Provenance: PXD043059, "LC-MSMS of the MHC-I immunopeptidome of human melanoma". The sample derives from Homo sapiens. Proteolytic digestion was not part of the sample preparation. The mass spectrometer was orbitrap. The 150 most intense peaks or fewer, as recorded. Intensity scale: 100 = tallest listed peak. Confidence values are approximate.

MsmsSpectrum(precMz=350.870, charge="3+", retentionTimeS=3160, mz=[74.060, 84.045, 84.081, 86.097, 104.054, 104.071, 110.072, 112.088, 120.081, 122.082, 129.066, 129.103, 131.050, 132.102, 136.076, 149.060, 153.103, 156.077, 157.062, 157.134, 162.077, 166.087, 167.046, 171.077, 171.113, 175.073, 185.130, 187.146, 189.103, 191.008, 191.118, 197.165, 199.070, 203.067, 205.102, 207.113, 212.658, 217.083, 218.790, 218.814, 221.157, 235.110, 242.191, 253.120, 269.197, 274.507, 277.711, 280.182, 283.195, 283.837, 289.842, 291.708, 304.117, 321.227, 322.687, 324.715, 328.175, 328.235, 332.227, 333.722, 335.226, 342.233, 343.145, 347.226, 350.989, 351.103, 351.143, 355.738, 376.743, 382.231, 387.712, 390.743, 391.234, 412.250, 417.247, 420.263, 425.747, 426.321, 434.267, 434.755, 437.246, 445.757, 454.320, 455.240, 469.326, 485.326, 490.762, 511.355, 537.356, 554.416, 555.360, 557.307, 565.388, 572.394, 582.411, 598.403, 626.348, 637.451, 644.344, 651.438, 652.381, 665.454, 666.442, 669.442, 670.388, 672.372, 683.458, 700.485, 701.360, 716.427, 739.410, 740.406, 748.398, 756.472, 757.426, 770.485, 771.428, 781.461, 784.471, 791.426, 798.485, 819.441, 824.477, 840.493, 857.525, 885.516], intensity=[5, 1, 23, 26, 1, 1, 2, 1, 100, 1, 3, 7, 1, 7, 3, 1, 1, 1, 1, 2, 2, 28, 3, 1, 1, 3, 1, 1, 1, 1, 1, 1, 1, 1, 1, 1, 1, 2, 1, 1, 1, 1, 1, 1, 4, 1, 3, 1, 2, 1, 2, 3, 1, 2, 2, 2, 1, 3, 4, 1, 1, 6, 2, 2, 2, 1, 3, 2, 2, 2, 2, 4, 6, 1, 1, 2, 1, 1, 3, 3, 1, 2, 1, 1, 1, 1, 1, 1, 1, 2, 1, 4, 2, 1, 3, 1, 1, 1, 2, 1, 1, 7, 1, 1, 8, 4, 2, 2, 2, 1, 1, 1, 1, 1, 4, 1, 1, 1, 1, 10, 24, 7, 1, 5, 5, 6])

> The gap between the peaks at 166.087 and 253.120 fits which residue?
With a residue mass of 87.032, serine (S) matches the gap of 87.033.

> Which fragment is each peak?
166.087	y1 +F
253.120	y2 +S
469.326	b4
582.411	b5 +L
291.708	b5++
683.458	b6 +T
342.233	b6++
798.485	b7 +D
885.516	b8 +S
235.110	y2-H2O
565.388	b5-NH3
283.195	b5-NH3++
665.454	b6-H2O
333.722	b6-NH3++
781.461	b7-NH3
390.743	b7-H2O++
391.234	b7-NH3++
554.416	a5
770.485	a7
857.525	a8
157.134	internal-AL-CO
175.073	internal-DS-CO
185.130	internal-AL
199.070	internal-TD-H2O
203.067	internal-DS
217.083	internal-TD
304.117	internal-TDS
74.060	imm. T
84.081	imm. K-NH3
86.097	imm. L/I
112.088	imm. R-NH3
120.081	imm. F

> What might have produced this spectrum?
KLRALTDSF (confidence 98%)

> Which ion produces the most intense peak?
m/z 120.081 corresponds to imm. F, i.e. the immonium ion of phenylalanine.

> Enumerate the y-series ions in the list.
y1 and y2.